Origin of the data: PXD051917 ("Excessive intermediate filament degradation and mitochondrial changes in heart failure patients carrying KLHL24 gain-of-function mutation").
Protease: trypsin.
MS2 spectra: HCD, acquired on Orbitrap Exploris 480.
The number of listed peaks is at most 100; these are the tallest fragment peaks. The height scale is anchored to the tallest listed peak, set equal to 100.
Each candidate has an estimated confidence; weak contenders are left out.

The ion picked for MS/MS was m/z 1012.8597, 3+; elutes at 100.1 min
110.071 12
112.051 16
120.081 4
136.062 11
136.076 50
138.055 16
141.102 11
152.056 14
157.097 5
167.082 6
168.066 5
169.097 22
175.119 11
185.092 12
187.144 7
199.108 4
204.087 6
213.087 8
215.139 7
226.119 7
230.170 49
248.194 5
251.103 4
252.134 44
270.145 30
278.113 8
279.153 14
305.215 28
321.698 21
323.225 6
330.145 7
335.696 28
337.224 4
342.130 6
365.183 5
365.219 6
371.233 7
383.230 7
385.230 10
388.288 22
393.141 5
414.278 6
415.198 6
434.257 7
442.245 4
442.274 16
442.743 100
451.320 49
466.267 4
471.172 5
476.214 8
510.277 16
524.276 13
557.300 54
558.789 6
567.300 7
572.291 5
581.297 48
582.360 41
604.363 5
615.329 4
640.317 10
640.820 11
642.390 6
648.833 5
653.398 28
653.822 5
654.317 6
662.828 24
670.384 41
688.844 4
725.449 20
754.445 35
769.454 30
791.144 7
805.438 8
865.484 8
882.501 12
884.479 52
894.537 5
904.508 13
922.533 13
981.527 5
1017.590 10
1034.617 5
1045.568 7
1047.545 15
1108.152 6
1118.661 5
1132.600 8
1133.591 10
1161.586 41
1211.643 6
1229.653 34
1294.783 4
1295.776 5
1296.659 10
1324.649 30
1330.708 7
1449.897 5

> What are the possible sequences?
(tmtpro)-HDIVDYNYPATLTPSYQTAMK(tmtpro) - high

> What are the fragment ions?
{"451.320": "y1", "582.360": "y2", "653.398": "y3", "754.445": "y4", "882.501": "y5", "1045.568": "y6", "1132.600": "y7", "1229.653": "y8", "615.329": "y8++", "1330.708": "y9", "442.274": "b1", "557.300": "b2", "279.153": "b2++", "670.384": "b3", "335.696": "b3++", "769.454": "b4", "385.230": "b4++", "884.479": "b5", "442.743": "b5++", "1047.545": "b6", "524.276": "b6++", "1161.586": "b7", "581.297": "b7++", "1324.649": "b8", "662.828": "b8++", "865.484": "y5-NH3", "1211.643": "y8-H2O", "270.145": "b2-H2O++", "572.291": "b7-H2O++", "653.822": "b8-H2O++", "654.317": "b8-NH3++", "414.278": "a1", "642.390": "a3", "1133.591": "a7", "1296.659": "a8", "141.102": "int(PA-CO)", "157.097": "int(PS-CO)", "167.082": "int(PS-H2O)", "169.097": "int(PA)", "185.092": "int(PS)", "187.144": "int(TL-CO)", "199.108": "int(TP)", "215.139": "int(TL)", "251.103": "int(SY)", "278.113": "int(YN)", "383.230": "int(PATL)", "393.141": "int(DYN)", "476.214": "int(PSYQ)", "110.071": "Imm-H", "136.076": "Imm-Y", "305.215": "tag ion"}

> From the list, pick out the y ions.
y1, y2, y3, y4, y5, y6, y7, y8 and y9.

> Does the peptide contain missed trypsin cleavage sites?
Zero.

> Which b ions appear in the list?
b1, b2, b3, b4, b5, b6, b7 and b8.